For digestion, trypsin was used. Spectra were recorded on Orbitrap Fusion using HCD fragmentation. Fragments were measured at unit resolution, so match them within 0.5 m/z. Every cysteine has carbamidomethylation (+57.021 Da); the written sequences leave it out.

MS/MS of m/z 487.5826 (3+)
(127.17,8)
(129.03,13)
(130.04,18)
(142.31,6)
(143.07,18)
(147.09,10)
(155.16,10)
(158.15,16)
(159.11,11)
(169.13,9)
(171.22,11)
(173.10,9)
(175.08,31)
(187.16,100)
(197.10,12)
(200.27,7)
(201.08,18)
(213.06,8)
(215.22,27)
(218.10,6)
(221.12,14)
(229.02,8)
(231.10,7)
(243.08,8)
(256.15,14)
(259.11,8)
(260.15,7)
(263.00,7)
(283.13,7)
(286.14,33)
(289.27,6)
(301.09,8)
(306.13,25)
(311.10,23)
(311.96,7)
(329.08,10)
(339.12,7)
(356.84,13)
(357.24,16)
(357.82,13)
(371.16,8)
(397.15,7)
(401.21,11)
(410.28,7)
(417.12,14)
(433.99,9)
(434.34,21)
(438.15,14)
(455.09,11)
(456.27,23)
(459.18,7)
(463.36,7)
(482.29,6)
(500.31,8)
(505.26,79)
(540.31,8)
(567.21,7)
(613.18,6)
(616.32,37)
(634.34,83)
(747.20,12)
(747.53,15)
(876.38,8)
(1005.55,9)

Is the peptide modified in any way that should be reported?
No, nothing to report.

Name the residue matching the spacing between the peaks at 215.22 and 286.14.
For a gap of 70.92, the match is alanine (A), with residue mass 71.04.

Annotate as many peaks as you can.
[(175.08, "y_1"), (187.16, "a_2"), (197.10, "b_2-H2O"), (215.22, "b_2"), (286.14, "b_3"), (306.13, "y_2"), (339.12, "b_4-H2O"), (357.24, "b_4"), (434.34, "y_3"), (456.27, "b_5"), (505.26, "y_4"), (616.32, "y_5-H2O"), (634.34, "y_5"), (747.53, "y_6"), (876.38, "y_7"), (1005.55, "y_8")]

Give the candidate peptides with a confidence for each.
- TLAAVEELEAQMR (0.99)

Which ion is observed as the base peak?
The annotation at m/z 187.16 is a_2, which stands for the first 2 residues (TL), charge 1+, minus CO.

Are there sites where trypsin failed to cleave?
The peptide contains none.